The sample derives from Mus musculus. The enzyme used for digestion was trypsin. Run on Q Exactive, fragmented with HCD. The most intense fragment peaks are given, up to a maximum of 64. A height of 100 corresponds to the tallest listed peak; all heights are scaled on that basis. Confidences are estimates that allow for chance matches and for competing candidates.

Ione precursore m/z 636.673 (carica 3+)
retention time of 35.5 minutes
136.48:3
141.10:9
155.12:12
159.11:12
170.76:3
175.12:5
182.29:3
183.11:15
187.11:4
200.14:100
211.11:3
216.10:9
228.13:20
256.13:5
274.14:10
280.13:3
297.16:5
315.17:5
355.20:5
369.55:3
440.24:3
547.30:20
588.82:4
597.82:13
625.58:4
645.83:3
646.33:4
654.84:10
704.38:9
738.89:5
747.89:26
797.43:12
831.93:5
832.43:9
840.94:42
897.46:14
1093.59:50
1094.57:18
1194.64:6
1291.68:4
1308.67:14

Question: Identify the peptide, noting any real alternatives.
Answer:
1. NISVSVNTPVSQK(+114.04)QHR (99%)

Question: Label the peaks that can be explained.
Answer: 175.12: y1 +R; 440.24: y3 +QH; 897.46: y6 +SQK(+114.04); 1093.59: y8 +PV; 547.30: y8++; 1194.64: y9 +T; 597.82: y9++; 1308.67: y10 +N; 654.84: y10++; 704.38: y11++ +V; 747.89: y12++ +S; 797.43: y13++ +V; 840.94: y14++ +S; 228.13: b2 +NI; 315.17: b3 +S; 588.82: y9-H2O++; 645.83: y10-H2O++; 646.33: y10-NH3++; 738.89: y12-H2O++; 831.93: y14-H2O++; 832.43: y14-NH3++; 211.11: b2-NH3; 297.16: b3-H2O; 200.14: a2; 159.11: int SV-CO; 187.11: int SV; 216.10: int NT; 256.13: int SVS-H2O; 274.14: int SVS

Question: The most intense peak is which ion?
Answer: Assignment for m/z 200.14: a2, i.e. the first 2 residues (NI), charge 1+, minus CO.